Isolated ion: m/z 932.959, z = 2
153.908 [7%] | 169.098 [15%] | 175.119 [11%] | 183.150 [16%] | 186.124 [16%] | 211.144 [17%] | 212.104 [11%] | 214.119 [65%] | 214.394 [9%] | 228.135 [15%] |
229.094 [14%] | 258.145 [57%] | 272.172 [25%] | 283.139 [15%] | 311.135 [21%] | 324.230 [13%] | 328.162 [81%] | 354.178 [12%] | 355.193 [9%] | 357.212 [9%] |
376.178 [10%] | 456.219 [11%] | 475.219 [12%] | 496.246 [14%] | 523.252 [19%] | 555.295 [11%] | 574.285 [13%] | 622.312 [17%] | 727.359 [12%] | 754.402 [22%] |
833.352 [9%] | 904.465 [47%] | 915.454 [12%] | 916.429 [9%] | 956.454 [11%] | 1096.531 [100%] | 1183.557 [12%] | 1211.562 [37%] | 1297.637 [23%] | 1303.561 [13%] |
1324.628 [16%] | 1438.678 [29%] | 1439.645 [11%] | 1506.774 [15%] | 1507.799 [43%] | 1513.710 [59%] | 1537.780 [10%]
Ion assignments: y3 376.178, y4 523.252, y5 622.312, y9 1096.531, y10 1211.562, y11 1324.628, y12 1438.678, y13 1537.780, b2 214.119, b3 328.162, b3-NH3 311.135, a2 186.124, NL internal 228.135, NN internal 229.094, PFTE internal 475.219, PFTEV internal 574.285
Candidate: VNNVNLDPFTEVFNDK - confident
Explained intensity: 46%; Backbone bonds with an ion: 9 of 15; Residues whose order the peaks leave open: V1-N2, P8-E11, N14-K16

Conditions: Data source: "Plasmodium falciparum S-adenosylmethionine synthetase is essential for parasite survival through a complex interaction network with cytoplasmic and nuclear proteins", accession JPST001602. Protease for the digest: trypsin. Precursor fragmentation: HCD.